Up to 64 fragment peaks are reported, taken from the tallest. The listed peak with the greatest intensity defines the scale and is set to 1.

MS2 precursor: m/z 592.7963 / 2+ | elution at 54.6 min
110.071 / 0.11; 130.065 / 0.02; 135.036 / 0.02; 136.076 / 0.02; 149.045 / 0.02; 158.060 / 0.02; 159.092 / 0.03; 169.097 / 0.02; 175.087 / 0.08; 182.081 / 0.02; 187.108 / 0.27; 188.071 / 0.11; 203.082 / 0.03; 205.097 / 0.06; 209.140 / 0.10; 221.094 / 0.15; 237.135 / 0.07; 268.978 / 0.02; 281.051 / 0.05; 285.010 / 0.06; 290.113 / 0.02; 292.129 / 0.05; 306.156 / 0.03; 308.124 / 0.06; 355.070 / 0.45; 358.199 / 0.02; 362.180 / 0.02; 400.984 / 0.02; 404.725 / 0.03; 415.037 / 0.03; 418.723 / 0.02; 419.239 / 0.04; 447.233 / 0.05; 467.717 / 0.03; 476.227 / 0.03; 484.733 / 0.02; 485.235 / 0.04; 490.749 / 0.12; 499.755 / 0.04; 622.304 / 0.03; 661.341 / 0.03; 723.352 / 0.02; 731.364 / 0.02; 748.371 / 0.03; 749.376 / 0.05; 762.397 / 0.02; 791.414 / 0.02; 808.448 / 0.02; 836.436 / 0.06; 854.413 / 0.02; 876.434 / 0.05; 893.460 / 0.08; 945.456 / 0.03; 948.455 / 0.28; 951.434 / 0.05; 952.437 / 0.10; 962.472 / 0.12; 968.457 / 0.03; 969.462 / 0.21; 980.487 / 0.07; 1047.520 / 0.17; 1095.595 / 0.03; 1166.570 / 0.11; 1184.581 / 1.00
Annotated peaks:
* 110.07 = immonium H
* 159.09 = immonium W
* 205.10 = y1
* 209.14 = a2
* 237.14 = b2
* 292.13 = y2
* 362.18 = b6^2
* 418.72 = b7^2
* 447.23 = b8^2
* 490.75 = b9^2
* 622.30 = b5
* 723.35 = b6
* 836.44 = b7
* 876.43 = b8-NH3
* 893.46 = b8
* 948.46 = y8
* 962.47 = b9-H2O
* 980.49 = b9
* 1047.52 = y9
* 1184.58 = parent
Call: HVNRDTLGSW
Chance of being right: 99%
PTMs: none
Chemical formula: C51H77N17O16
Explained intensity: 50%
Bond coverage: 7 of 9
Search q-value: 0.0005
Taxon: Homo sapiens
Precursor neutral mass: 1183.578 Da
Order not fixed by the main ion series: N3-D5

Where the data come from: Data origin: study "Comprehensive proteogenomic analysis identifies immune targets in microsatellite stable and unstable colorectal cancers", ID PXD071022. organism=Homo sapiens. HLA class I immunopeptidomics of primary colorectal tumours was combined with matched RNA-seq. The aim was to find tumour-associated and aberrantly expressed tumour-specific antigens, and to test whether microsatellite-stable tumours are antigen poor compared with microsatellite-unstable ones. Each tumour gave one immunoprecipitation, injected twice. Recorded for this sample: material: primary tumor tissue (large intestine); clinical group: colorectal adenocarcinoma; extract: HLA class I peptides (W6/32 immunoprecipitation). Prep note: protease digestion skipped. These spectra were measured on Orbitrap Ascend.